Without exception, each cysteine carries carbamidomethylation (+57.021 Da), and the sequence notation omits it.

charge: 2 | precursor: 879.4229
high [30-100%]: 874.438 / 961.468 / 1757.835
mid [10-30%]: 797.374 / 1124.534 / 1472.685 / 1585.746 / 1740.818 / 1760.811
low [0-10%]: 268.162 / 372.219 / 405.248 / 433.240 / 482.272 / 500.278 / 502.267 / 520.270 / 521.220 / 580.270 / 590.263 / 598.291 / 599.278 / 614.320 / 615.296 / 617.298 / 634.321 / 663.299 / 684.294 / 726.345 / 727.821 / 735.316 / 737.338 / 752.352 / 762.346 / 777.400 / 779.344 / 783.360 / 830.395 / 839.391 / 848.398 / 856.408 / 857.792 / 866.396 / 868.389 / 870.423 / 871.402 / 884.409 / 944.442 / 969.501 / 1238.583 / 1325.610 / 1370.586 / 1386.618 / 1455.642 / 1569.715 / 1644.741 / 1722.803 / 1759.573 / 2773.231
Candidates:
* ATIFSNYSPYNQPQK (99%)
Mods: none
Calculated mass: 1756.8420 Da
Error: -6.1 ppm
Intensity explained: 77%
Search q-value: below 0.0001
Source protein: UDP-galactopyranose mutase (PDIGIT_LOCUS7641, A0A9W4XN45)
Species: Periconia digitata
Precursor neutral mass: 1756.831 Da
Stretches of unproven order: A1-T2, P13-K15
Peak annotations: b3-H2O (268.162), y3 (372.219), a4 (405.248), b4 (433.240), y4-H2O (482.272), y4 (500.278), b5-H2O (502.267), b5 (520.270), y5 (614.320), b6-NH3 (617.298), b6 (634.321), y11(2+) (663.299), y12-H2O(2+) (727.821), y6 (777.400), b7 (797.374), a8 (856.408), b8-H2O (866.396), p-H2O(2+) (870.423), y7 (874.438), b8 (884.409), y8-NH3 (944.442), y8 (961.468), y9 (1124.534), y10 (1238.583), y11 (1325.610), b12 (1386.618), y12-NH3 (1455.642), y12 (1472.685), y13 (1585.746), p (1757.835)

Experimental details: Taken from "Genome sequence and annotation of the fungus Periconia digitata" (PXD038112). The sample under study is from Periconia digitata. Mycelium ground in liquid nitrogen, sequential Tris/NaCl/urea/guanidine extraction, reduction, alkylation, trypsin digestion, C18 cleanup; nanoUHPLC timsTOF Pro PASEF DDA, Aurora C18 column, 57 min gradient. Protease for the digest: trypsin. Measurements were performed with timsTOF Pro as the instrument.